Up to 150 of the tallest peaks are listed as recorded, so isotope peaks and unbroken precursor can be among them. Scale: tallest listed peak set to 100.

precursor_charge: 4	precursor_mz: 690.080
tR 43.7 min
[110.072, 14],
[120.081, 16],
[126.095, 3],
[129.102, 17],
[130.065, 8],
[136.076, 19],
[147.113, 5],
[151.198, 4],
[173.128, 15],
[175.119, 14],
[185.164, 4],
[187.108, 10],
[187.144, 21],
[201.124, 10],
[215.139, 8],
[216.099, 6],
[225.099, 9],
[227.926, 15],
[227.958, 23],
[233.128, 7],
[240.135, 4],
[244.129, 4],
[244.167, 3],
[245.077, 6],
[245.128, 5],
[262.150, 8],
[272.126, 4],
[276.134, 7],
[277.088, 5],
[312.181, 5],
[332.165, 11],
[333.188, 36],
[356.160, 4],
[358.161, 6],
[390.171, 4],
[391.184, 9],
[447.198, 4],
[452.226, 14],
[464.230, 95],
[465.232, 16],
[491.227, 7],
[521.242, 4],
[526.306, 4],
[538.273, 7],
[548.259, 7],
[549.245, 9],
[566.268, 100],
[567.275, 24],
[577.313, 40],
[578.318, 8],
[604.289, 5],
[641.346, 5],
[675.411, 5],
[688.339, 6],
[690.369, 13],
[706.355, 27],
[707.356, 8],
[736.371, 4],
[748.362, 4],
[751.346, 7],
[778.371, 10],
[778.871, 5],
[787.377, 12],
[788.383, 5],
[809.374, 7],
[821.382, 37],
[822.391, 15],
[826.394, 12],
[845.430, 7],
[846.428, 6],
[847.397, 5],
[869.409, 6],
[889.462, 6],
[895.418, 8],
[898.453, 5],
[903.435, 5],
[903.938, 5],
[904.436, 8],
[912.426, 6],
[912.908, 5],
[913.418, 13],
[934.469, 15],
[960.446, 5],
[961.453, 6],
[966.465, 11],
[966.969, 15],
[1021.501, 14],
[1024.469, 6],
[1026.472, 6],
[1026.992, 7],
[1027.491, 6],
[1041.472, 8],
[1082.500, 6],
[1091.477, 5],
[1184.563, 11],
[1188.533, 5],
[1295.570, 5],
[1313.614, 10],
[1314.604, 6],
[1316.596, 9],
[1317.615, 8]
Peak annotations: 175.119 y1 | 262.150 y2 | 333.188 y3 | 464.230 y4 | 577.313 y5 | 706.355 y6 | 821.382 y7 | 934.469 y8 | 1021.501 y9 | 1184.563 y10 | 1313.614 y11 | 966.465 y16²⁺ | 225.099 b2 | 452.226 b4 | 566.268 b5 | 332.165 b6²⁺ | 826.394 b7 | 913.418 b8 | 1041.472 b9 | 521.242 b9²⁺ | 1188.533 b10 | 1316.596 b11 | 787.377 b13²⁺ | 912.426 b15²⁺ | 1026.472 b17²⁺ | 245.128 y2-NH3 | 447.198 y4-NH3 | 688.339 y6-H2O | 548.259 b5-H2O | 549.245 b5-NH3 | 778.371 b13-H2O²⁺ | 960.446 b16-NH3²⁺ | 538.273 a5 | 173.128 int. SI-CO | 201.124 int. SI | 216.099 int. SQ | 245.077 int. DE | 276.134 int. QF | 358.161 int. LDE | 491.227 int. SQFQ | 751.346 int. PYSQFQ | 110.072 immonium H | 120.081 immonium F | 136.076 immonium Y | 465.232 y4 isotope | 567.275 b5 isotope | 578.318 y5 isotope | 707.356 y6 isotope | 778.871 b13-H2O²⁺ isotope | 822.391 y7 isotope | 966.969 y16²⁺ isotope
Putative peptide: HSINNPYSQFQKEYSLDEIMASR (prob. 0.99)
PTMs: none | Formula: C120H181N33O40S | Theoretical neutral mass: 2756.2864 Da | Intensity explained: 70% | Neutral mass: 2756.291 Da | Order not fixed by the main ion series: H1-S2, I3-N4

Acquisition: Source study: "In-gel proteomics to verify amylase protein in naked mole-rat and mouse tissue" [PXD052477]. The study's record names Mus musculus and Heterocephalus glaber. Experimental condition: extract: in-gel tryptic digest. Protein cleavage by trypsin. Instrument: Orbitrap Exploris 480; fragmentation: HCD.